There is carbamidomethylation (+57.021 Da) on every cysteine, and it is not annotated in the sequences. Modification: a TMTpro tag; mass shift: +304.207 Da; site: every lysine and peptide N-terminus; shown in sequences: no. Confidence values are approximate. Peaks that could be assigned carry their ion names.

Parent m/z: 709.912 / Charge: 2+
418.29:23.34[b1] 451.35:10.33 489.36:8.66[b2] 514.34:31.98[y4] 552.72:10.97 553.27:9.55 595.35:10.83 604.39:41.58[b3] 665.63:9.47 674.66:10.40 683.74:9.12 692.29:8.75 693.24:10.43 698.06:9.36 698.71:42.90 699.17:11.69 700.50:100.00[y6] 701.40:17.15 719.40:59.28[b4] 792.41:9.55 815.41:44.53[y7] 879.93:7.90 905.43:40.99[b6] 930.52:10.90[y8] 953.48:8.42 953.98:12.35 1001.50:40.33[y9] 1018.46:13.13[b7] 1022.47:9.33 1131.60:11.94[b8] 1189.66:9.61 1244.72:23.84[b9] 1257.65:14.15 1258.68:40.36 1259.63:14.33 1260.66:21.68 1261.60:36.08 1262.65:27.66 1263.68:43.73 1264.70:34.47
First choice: IADDGEILLR - secure
Modified residues: only the fixed ones
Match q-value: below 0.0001

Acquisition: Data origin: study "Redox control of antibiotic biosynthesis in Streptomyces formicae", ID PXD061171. In terms of species, the sample is from Streptomyces formicae. Experimental condition: material: whole-cell biomass; medium: SFM agar; time: 5 days growth. Enzyme used for proteolysis: trypsin. Measured on Orbitrap Eclipse (CID). Fragment tolerance: 0.5 m/z.